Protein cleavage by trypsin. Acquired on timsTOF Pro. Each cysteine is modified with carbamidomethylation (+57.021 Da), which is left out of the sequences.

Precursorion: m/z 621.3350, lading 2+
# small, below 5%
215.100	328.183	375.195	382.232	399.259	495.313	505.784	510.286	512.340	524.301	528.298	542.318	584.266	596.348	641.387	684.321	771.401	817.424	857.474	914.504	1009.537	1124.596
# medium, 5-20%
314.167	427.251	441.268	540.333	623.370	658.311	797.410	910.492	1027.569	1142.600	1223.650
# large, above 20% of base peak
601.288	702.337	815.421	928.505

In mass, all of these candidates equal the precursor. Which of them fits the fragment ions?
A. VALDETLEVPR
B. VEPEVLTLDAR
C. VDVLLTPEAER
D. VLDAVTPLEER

C, which is VDVLLTPEAER. The number of matched b and y ions is 1 for A, 1 for B, 12 for C and 3 for D.

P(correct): 99%
Fragment assignments:
m/z 815.421: y7
m/z 702.337: y6
m/z 601.288: y5
m/z 928.505: y8
m/z 314.167: b3
m/z 1027.569: y9
m/z 427.251: b4
m/z 441.268: int. DVLL
m/z 797.410: y7-H2O
m/z 540.333: b5
m/z 1142.600: y10
m/z 910.492: y8-H2O
m/z 623.370: b6-H2O
m/z 512.340: a5
m/z 641.387: b6
m/z 399.259: a4
m/z 328.183: int. DVL
m/z 1124.596: y10-H2O
m/z 375.195: y3
m/z 684.321: y6-H2O
m/z 584.266: y5-NH3
m/z 505.784: y9-NH3^2+
m/z 215.100: b2